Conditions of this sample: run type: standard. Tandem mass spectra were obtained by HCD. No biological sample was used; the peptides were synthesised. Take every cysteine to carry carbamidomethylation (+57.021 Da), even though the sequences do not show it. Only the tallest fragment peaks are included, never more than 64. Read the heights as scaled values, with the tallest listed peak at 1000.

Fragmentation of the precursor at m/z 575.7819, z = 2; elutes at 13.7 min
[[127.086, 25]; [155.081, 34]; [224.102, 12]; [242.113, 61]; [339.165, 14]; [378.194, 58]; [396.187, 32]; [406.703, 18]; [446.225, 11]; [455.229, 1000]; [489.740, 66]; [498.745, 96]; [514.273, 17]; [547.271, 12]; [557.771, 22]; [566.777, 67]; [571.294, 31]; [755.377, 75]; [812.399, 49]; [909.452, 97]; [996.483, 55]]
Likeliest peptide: GPSPGPSGPANGR
Estimated probability: 0.99
Mods: none | Theoretical neutral mass: 1149.5527 Da | Explained intensity: 99% | Bonds covered: 7 of 12 | Residues whose order the peaks leave open: P6-S7, P9-R13
Peak identities:
[[127.086, 25] a2; [155.081, 34] b2; [224.102, 12] b3-H2O; [242.113, 61] b3; [339.165, 14] b4; [378.194, 58] y8^2; [396.187, 32] b5; [406.703, 18] y9^2; [446.225, 11] y10-H2O^2; [455.229, 1000] y10^2; [489.740, 66] y11-H2O^2; [498.745, 96] y11^2; [514.273, 17] y5; [547.271, 12] y12^2; [557.771, 22] n/a; [566.777, 67] precursor-H2O^2; [571.294, 31] y6; [755.377, 75] y8; [812.399, 49] y9; [909.452, 97] y10; [996.483, 55] y11]